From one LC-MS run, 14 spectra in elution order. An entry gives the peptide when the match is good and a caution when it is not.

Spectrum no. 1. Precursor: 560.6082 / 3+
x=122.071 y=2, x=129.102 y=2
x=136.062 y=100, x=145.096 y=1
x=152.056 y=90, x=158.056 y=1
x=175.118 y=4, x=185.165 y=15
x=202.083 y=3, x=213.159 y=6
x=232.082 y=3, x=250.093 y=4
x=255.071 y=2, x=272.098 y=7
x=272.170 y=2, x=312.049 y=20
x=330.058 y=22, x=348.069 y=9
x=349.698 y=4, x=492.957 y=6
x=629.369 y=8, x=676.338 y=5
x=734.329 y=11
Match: VLTANSNPSS[Phospho]PSAAKR, 75% / VLTANS[Phospho]NPSSPSAAKR, 5%
The peaks do not settle the modification site.
Neutral mass: 1678.803 Da
Labelled peaks (top candidate): y1+ (175.118); y6+ (629.369); y14++ (734.329); b2+ (213.159); y7-H3PO4++ (349.698); a2+ (185.165)

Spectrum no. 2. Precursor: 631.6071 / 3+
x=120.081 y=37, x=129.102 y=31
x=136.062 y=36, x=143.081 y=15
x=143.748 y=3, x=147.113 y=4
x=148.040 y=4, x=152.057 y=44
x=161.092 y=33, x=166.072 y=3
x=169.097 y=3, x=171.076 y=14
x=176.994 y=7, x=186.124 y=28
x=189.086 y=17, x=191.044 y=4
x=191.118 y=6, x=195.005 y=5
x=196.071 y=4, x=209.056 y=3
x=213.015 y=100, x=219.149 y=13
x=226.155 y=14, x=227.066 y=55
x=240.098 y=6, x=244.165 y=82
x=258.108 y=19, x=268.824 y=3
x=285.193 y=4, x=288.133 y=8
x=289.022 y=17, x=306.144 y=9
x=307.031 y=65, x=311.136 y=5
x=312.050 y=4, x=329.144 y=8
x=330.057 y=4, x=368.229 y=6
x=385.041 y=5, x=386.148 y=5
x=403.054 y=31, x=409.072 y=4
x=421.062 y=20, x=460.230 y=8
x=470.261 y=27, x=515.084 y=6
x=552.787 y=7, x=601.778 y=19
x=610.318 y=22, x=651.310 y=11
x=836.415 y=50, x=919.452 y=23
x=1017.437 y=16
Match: TSSAFVGKT[Phospho]PEAS[Phospho]PEPK, 99%
PTMs: phosphorylation on T9 and phosphorylation on S13
Calculated mass: 1891.8006 Da
Error: -0.6 ppm
Intensity explained: 43%
Species: Homo sapiens
Neutral mass: 1891.799 Da
Order not fixed by the main ion series: T1-S2, S3-S13, P14-E15
Labelled peaks: y1+ (147.113); y2+ (244.165); y4+ (470.261); b2+ (189.086); y1-H2O+ (129.102); y2-H2O+ (226.155); y6-H3PO4+ (610.318); y8-H3PO4+ (836.415); y9-H3PO4+ (1017.437); y11-H3PO4++ (601.778); y12-H3PO4++ (651.310); b2-H2O+ (171.076); b3-H2O+ (258.108); b4-H2O+ (329.144); a2+ (161.092); int. VGK (285.193); int. SAF-H2O (288.133); int. SAF (306.144); imm(F) (120.081)

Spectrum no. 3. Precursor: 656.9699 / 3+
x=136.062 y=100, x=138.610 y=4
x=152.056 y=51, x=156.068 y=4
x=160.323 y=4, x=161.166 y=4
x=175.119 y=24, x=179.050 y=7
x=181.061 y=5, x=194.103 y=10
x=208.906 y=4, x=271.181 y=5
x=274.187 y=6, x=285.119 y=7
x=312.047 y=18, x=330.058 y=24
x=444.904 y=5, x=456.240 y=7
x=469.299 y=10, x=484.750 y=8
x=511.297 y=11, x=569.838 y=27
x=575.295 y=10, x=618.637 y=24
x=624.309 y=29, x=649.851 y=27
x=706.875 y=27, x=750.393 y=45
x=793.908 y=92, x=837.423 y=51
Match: S[Phospho]QSSSNC[Carbamidomethyl]SNPISVPLRR, 98%
PTMs: phosphorylation on S1 and carbamidomethylation on C7
Calculated mass: 1967.8884 Da
Error: -0.3 ppm
Intensity explained: 53%
Species: Homo sapiens
Neutral mass: 1967.888 Da
Order not fixed by the main ion series: S1-Q2, S8-N9, P10-V13, P14-R16
Labelled peaks: y1+ (175.119); y4++ (271.181); y8++ (469.299); y10++ (569.838); y11++ (649.851); y12++ (706.875); y13++ (750.393); y14++ (793.908); y15++ (837.423); b3-H3PO4+ (285.119); parent-H3PO4+++ (624.309)

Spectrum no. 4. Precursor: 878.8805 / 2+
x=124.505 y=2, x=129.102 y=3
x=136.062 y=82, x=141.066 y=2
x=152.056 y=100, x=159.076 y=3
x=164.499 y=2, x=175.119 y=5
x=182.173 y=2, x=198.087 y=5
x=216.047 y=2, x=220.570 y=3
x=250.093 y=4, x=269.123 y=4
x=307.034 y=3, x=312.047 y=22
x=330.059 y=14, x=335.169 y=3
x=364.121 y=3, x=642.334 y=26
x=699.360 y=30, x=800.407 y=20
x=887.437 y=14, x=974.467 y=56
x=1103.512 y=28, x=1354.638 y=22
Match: ASQS[Phospho]SLESSTGPPC[Carbamidomethyl]IR, 50% / ASQSS[Phospho]LESSTGPPC[Carbamidomethyl]IR, 40% / AS[Phospho]QSSLESSTGPPC[Carbamidomethyl]IR, 5%
The peaks do not settle the modification site.
Species: Homo sapiens
Neutral mass: 1755.746 Da
Labelled peaks (top candidate): y1+ (175.119); y5+ (642.334); y6+ (699.360); y7+ (800.407); y8+ (887.437); y9+ (974.467); y10+ (1103.512); b2+ (159.076); b2-H2O+ (141.066); b3-H2O+ (269.123)

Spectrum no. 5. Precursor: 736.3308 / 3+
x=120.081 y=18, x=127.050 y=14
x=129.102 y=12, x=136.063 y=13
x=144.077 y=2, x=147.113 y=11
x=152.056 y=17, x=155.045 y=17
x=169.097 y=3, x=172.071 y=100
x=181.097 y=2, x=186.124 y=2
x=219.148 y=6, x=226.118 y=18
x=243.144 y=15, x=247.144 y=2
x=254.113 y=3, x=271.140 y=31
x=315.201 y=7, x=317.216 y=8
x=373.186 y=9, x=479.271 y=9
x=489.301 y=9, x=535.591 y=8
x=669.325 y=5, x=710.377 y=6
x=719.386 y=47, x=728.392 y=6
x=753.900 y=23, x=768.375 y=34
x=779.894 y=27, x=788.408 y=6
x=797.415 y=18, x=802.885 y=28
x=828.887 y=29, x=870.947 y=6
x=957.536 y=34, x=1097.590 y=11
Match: GNVFSS[Phospho]PTAAGT[Phospho]PNKETAGLK, 90%
PTMs: phosphorylation on S6 and phosphorylation on T12
Calculated mass: 2205.9708 Da
Error: -0.1 ppm
Intensity explained: 65%
Species: Homo sapiens
Neutral mass: 2205.971 Da
Order not fixed by the main ion series: G1-N2, F4-S6, P7-T8, A9-T12, P13-E16, T17-A18, G19-L20
Labelled peaks: y1+ (147.113); y3+ (317.216); y5+ (489.301); y9+ (957.536); y9++ (479.271); y13++ (669.325); y15++ (768.375); b2+ (172.071); b3+ (271.140); y1-H2O+ (129.102); y11-H3PO4+ (1097.590); y15-H3PO4++ (719.386); y16-H3PO4++ (802.885); b2-NH3+ (155.045); b3-NH3+ (254.113); a2+ (144.077); a3+ (243.144); int. VF-CO (219.148); int. VF (247.144); imm(F) (120.081)

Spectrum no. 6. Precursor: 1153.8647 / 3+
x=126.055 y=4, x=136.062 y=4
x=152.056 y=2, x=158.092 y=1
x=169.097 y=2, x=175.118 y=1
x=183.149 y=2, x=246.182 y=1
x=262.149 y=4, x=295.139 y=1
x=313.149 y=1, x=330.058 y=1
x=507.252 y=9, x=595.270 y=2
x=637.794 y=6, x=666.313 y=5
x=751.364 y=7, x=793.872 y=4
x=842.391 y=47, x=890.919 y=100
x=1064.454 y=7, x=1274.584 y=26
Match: APVSSTESVIQSNT[Phospho]PTPPPSQPLNETAEEESR, 30% / APVS[Phospho]STESVIQSNTPTPPPSQPLNETAEEESR, 15% / APVSS[Phospho]TESVIQSNTPTPPPSQPLNETAEEESR, 10% / APVSSTES[Phospho]VIQSNTPTPPPSQPLNETAEEESR, 10%
The peaks do not settle the modification site.
Neutral mass: 3458.572 Da
Labelled peaks (top candidate): y1+ (175.118); y2+ (262.149); y9+ (1064.454); y11+ (1274.584); y11++ (637.794); y14++ (793.872); y15++ (842.391); y16++ (890.919); b2+ (169.097); y1-NH3+ (158.092); int. PSQ-H2O (295.139); int. PSQ (313.149); int. PPPSQ (507.252)

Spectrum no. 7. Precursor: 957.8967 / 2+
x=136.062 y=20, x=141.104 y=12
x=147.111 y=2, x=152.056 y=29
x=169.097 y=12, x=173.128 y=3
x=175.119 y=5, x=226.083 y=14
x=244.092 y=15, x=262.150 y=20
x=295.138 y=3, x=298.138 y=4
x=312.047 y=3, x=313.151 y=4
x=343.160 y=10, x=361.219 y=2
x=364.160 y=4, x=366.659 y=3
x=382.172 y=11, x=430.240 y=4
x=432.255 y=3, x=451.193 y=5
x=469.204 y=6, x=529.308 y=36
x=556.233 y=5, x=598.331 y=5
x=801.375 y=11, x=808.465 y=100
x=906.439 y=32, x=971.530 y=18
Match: SSS[Phospho]VGSSSSYPIS[Phospho]PAVSR, 25% / SSSVGSS[Phospho]SSYPIS[Phospho]PAVSR, 20% / SSSVGS[Phospho]SSSYPIS[Phospho]PAVSR, 15% / SS[Phospho]SVGSSSSYPIS[Phospho]PAVSR, 15%
The peaks do not settle the modification site.
Neutral mass: 1913.779 Da
Labelled peaks (top candidate): y1+ (175.119); y2+ (262.150); y3+ (361.219); y4+ (432.255); y5+ (529.308); y8+ (906.439); y6-H3PO4+ (598.331); y8-H3PO4+ (808.465); y9-H3PO4+ (971.530); b3-H3PO4+ (244.092); b4-H3PO4+ (343.160); int. PA (169.097)

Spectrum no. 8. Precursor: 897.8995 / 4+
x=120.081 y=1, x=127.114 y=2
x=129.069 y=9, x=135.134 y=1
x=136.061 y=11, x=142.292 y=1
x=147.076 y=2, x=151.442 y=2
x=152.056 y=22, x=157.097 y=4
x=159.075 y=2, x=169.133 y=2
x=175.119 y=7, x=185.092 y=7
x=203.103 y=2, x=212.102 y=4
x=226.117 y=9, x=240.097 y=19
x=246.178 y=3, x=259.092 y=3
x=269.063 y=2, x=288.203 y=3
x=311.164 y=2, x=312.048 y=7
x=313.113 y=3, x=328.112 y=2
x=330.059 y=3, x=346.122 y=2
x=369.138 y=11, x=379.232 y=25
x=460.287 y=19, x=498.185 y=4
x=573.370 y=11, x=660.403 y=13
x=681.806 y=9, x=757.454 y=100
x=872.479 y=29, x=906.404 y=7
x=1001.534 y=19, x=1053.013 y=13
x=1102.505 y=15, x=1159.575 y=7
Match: EQEESLGSPVHHS[Phospho]PFDAQTTGDGTEDPSLTALR, 35% / EQEESLGS[Phospho]PVHHSPFDAQTTGDGTEDPSLTALR, 35% / EQEES[Phospho]LGSPVHHSPFDAQTTGDGTEDPSLTALR, 5% / EQEESLGSPVHHSPFDAQT[Phospho]TGDGTEDPSLTALR, 5%
The peaks do not settle the modification site.
Species: Homo sapiens
Neutral mass: 3587.569 Da
Labelled peaks (top candidate): y1+ (175.119); y2+ (288.203); y4+ (460.287); y5+ (573.370); y6+ (660.403); y7+ (757.454); y7++ (379.232); y8+ (872.479); y9+ (1001.534); b2-H2O+ (240.097); b3-H2O+ (369.138); b4-H2O+ (498.185); int. SP-CO (157.097); int. TG (159.075); int. SP (185.092); int. TT (203.103); int. EE (259.092); int. EES-H2O (328.112); int. EES (346.122); imm(F) (120.081)

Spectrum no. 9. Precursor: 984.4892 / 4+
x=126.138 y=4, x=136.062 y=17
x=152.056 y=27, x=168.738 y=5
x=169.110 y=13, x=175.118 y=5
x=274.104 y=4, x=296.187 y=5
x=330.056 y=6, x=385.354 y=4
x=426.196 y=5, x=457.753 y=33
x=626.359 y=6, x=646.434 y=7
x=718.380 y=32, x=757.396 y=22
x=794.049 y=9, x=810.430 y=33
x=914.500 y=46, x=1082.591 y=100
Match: RVEIQMPKPAEAPTAPS[Phospho]PAQTLENSEPAPVSQLQSR, 40% / RVEIQMPKPAEAPTAPSPAQTLENS[Phospho]EPAPVSQLQSR, 10% / RVEIQMPKPAEAPTAPSPAQT[Phospho]LENSEPAPVSQLQSR, 5%
The peaks do not settle the modification site.
Neutral mass: 3933.928 Da
Labelled peaks (top candidate): y1+ (175.118); y6+ (718.380); y8+ (914.500); y8++ (457.753); y10+ (1082.591); b5+ (626.359); b6+ (757.396); b15++ (810.430)

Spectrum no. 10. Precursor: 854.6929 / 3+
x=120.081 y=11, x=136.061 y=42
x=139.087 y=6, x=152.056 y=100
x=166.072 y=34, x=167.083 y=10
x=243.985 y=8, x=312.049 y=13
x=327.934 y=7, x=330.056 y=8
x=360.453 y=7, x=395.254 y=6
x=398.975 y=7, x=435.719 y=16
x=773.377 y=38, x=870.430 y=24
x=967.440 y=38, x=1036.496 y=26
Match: DASAQQDSYEFVSPS[Phospho]PPADVSER, 45% / DASAQQDSYEFVS[Phospho]PSPPADVSER, 10%
The peaks do not settle the modification site.
Neutral mass: 2561.057 Da
Labelled peaks (top candidate): y7+ (773.377); y8+ (870.430); y8++ (435.719); y10-H3PO4+ (1036.496); imm(F) (120.081)

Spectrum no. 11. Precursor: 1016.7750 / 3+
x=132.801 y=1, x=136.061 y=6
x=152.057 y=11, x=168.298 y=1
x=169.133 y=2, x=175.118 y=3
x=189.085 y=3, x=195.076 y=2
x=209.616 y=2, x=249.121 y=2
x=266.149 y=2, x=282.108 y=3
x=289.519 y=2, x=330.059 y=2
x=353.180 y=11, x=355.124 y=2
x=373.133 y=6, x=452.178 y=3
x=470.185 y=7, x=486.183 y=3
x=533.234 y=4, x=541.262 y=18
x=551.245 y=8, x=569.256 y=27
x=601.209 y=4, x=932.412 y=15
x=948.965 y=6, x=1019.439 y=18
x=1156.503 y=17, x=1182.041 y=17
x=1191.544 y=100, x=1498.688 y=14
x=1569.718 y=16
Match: STDS[Phospho]PVPGSEDDLVAGATLHSPEWSEER, 85%
PTMs: phosphorylation on S4
Calculated mass: 3047.3033 Da
Error: -0.1 ppm
Intensity explained: 71%
Species: Homo sapiens
Neutral mass: 3047.303 Da
Order not fixed by the main ion series: S1-T2, D3-V6, P7-D11, D12-V14, G16-L19, P22-E27
Labelled peaks: y1+ (175.118); y7+ (932.412); y8+ (1019.439); y9+ (1156.503); y13+ (1498.688); y14+ (1569.718); y17++ (948.965); y22++ (1191.544); b2+ (189.085); b4-H3PO4+ (373.133); b5-H3PO4+ (470.185); b6-H3PO4+ (569.256); int. PGSED (486.183); int. PGSEDD (601.209)

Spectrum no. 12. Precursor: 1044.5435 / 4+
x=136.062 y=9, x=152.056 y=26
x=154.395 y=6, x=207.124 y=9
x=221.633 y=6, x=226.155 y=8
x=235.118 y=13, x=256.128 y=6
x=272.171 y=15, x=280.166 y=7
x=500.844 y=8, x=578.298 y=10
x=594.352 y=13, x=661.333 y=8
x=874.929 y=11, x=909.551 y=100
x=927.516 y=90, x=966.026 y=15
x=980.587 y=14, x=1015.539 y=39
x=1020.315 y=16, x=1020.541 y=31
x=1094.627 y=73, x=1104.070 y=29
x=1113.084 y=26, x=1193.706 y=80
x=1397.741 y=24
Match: KPGTPLPPPATS[Phospho]PSSPRPLS[Phospho]PVPHVNNVVNAPLSINIPR, 30% / KPGTPLPPPATSPSS[Phospho]PRPLS[Phospho]PVPHVNNVVNAPLSINIPR, 25% / KPGTPLPPPATS[Phospho]PSS[Phospho]PRPLSPVPHVNNVVNAPLSINIPR, 10% / KPGTPLPPPATSPS[Phospho]SPRPLS[Phospho]PVPHVNNVVNAPLSINIPR, 5%
The peaks do not settle the modification site.
Neutral mass: 4174.145 Da
Labelled peaks (top candidate): y2+ (272.171); y8+ (909.551); y9+ (980.587); y10+ (1094.627); y11+ (1193.706); y17++ (927.516); b2+ (226.155); b6+ (594.352); b13++ (661.333); b17++ (874.929); b15-H3PO4+ (1397.741); int. PH-CO (207.124); int. PH (235.118); int. PGT (256.128)

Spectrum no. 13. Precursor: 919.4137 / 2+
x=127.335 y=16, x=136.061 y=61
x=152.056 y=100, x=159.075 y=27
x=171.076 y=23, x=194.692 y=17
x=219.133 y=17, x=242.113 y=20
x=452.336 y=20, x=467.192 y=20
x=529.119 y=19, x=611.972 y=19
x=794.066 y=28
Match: SATSSSPGS[Phospho]PLHSLETSL, 25% / SATSSS[Phospho]PGSPLHSLETSL, 15% / SATSSSPGSPLHS[Phospho]LETSL, 5%
The peaks do not settle the modification site.
Neutral mass: 1836.813 Da
Labelled peaks (top candidate): y2+ (219.133); b2+ (159.075); b3-H2O+ (242.113)

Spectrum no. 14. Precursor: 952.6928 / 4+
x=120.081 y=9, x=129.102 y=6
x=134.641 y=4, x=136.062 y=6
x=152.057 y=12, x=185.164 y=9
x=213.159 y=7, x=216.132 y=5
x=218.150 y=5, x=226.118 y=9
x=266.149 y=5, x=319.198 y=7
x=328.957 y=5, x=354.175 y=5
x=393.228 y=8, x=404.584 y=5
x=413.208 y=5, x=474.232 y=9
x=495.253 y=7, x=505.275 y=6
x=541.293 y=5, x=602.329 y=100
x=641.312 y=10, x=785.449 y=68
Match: none found
Neutral mass: 3806.742 Da

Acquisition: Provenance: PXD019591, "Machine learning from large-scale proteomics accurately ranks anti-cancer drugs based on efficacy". Sample species: Homo sapiens. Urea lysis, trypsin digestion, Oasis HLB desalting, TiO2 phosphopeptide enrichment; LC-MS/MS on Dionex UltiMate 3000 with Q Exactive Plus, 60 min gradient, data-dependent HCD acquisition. For digestion, trypsin was used. Measurements were performed with Q Exactive Plus as the instrument.